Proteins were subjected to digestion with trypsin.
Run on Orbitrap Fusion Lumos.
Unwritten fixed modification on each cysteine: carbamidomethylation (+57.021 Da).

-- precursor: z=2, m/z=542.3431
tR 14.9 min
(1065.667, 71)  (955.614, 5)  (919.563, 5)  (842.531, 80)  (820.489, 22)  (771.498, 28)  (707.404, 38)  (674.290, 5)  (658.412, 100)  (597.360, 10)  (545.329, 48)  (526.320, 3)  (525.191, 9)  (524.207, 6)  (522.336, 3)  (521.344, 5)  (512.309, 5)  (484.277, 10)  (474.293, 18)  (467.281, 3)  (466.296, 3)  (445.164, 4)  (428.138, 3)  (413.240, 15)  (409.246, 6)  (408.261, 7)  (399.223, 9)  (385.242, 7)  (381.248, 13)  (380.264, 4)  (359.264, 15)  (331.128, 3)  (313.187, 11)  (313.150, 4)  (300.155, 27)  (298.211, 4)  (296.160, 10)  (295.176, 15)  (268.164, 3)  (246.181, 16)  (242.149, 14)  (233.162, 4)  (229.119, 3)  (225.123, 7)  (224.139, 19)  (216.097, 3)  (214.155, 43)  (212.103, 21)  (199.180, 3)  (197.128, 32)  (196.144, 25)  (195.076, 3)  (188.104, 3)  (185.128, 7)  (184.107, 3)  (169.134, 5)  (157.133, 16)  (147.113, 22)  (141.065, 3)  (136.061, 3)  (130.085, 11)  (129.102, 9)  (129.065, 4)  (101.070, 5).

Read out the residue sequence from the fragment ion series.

The precursor sits at m/z 542.3431 with charge 2+, so the neutral mass is 1082.672 Da.

y ladder (C-terminus first), start = water + proton (19.018):
y1 147.113: +128.095 = K
y2 246.181: +99.068 = V
y3 359.264: +113.083 = L/I
y4 474.293: +115.029 = D
y5 545.329: +71.036 = A
y6 658.412: +113.083 = L/I
y7 771.498: +113.086 = L/I
y8 842.531: +71.033 = A
y9 955.614: +113.083 = L/I
Between the last y ion and the whole peptide (MH+): 128.06 = Q

b series, reading in from the N-terminus, initial value a proton (1.007):
b2 242.149: +241.142 = a gap that could be L/I + Q
b3 313.187: +71.038 = A

We match the spectrum to QLAILADLVK, calculated mass 1082.670 Da. These steps cannot tell L from I.

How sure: secure, 99%
Ions assigned:
a1 101.07
y1-18 129.10
y1-17 130.09
y1 147.11
int LA-28 157.13
int LA 185.13
a2 214.16
b2-18 224.14
b2-17 225.12
int DL 229.12
b2 242.15
y2 246.18
b3-18 295.18
b3-17 296.16
int LAI 298.21
int LAD 300.16
b3 313.19
y3 359.26
int ADLV 399.22
b4-18 408.26
b4-17 409.25
int ILAD 413.24
y4 474.29
b5-18 521.34
y5 545.33
y6 658.41
b7-18 707.40
y7 771.50
b8-18 820.49
y8 842.53
b9-18 919.56
y9 955.61